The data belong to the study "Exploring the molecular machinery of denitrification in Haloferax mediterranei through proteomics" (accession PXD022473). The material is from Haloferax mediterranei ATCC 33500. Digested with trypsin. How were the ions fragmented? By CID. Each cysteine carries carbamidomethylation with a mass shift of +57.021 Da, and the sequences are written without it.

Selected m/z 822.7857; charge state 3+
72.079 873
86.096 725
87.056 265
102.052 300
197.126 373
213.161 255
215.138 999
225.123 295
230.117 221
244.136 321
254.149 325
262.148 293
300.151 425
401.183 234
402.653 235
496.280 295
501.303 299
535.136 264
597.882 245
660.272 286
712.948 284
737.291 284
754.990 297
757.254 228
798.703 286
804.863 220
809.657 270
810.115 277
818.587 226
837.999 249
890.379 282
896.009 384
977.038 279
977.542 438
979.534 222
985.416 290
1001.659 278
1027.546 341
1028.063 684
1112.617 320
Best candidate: ELGLTYDVLDAILALHIDGPLSK, probable
Mods: none
Calculated mass: 2465.3417 Da
Mass error: -2.6 ppm
Intensity explained: 41%
Bonds covered: 6 of 22
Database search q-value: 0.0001
Protein match: NH(3)-dependent NAD(+) synthetase (nadE, I3R5Z8)
Taxon: Haloferax mediterranei
Observed mass: 2465.335 Da
Residues whose order the peaks leave open: E1-L2, Y6-D7, V8-D18, G19-K23
Explained peaks:
72.079 873 imm. V
86.096 725 imm. L/I
87.056 265 ?
102.052 300 ?
197.126 373 ?
213.161 255 ?
215.138 999 a2
225.123 295 b2-H2O
230.117 221 ?
244.136 321 ?
254.149 325 ?
262.148 293 ?
300.151 425 b3
401.183 234 ?
402.653 235 ?
496.280 295 b5-H2O
501.303 299 y5
535.136 264 ?
597.882 245 ?
660.272 286 ?
712.948 284 ?
737.291 284 ?
754.990 297 ?
757.254 228 ?
798.703 286 ?
804.863 220 ?
809.657 270 ?
810.115 277 ?
818.587 226 ?
837.999 249 y16(2+)
890.379 282 ?
896.009 384 ?
977.038 279 y18(2+)
977.542 438 y18(2+) 13C
979.534 222 ?
985.416 290 ?
1001.659 278 ?
1027.546 341 y19(2+)
1028.063 684 ?
1112.617 320 y21(2+)